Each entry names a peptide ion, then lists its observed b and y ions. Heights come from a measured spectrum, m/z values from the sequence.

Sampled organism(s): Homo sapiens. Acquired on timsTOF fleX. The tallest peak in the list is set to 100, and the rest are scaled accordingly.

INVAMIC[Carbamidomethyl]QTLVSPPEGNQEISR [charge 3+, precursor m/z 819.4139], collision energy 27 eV
529.280 23 b5
563.778 100 y10(2+)
607.294 75 y11(2+)
642.364 48 b6
656.828 60 y12(2+)
803.401 57 y7
907.939 46 y16(2+)
930.454 35 b8
932.443 7 y8
964.481 47 y17(2+)
1029.496 53 y9
1030.001 37 y18(2+)
1031.501 39 b9
1126.549 41 y10
1213.581 35 y11
1243.654 18 b11
1312.649 22 y12
1330.686 13 b12
1526.781 28 y14

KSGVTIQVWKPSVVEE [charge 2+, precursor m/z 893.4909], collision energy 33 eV
586.356 93 b6
659.325 100 y6
787.420 86 y7
813.483 27 b8
1127.657 85 b10
1200.626 41 y10
1313.710 14 y11

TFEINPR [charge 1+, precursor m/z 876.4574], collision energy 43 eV
378.166 100 b3
386.215 67 y3
491.250 52 b4
499.299 99 y4
605.293 93 b5
628.341 99 y5
775.410 75 y6

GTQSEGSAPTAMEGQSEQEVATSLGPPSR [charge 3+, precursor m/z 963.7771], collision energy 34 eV
456.257 90 y4
513.278 36 y5
560.231 45 b6
621.328 100 y12(2+)
626.362 50 y6
647.263 36 b7
713.394 38 y7
718.300 50 b8
729.365 43 y14(2+)
814.442 58 y8
821.905 66 y16(2+)
885.479 53 y9
886.427 55 y17(2+)
984.547 31 y10
1086.516 43 y21(2+)
1113.590 75 y11
1118.478 29 b12
1122.034 56 y22(2+)
1241.648 33 y12

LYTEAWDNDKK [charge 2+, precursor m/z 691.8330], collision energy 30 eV
275.208 92 y2
378.202 99 b3
504.278 57 y4
578.282 35 b5
619.305 64 y5
764.361 37 b6
805.384 22 y6
876.421 75 y7
1005.464 100 y8
1106.511 44 y9
1108.458 64 b9
1236.553 29 b10

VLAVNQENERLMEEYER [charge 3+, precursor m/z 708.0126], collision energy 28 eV
213.160 23 b2
284.197 72 b3
383.265 30 b4
596.267 46 y4
625.367 65 b6
627.793 58 y9(2+)
684.814 10 y10(2+)
725.310 57 y5
754.409 50 b7
813.365 55 y12(2+)
870.386 76 y13(2+)
919.921 92 y14(2+)
955.439 90 y15(2+)
997.495 35 b9
1011.981 100 y16(2+)

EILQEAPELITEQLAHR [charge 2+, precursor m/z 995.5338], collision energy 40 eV
356.218 100 b3
383.215 22 y3
484.277 52 b4
496.299 42 y4
624.358 73 y5
684.356 8 b6
854.448 59 y7
1080.616 23 y9
1237.667 19 b11
1306.711 24 y11
1377.749 34 y12
1506.791 41 y13

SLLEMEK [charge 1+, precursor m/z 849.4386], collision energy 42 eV
407.196 60 y3
443.250 25 b4
536.238 75 y4
649.323 100 y5
703.333 57 b6
762.407 25 y6

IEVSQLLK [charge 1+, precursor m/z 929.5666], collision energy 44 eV
373.281 41 y3
557.293 100 b5
588.372 7 y5
670.377 55 b6
687.440 44 y6
783.461 47 b7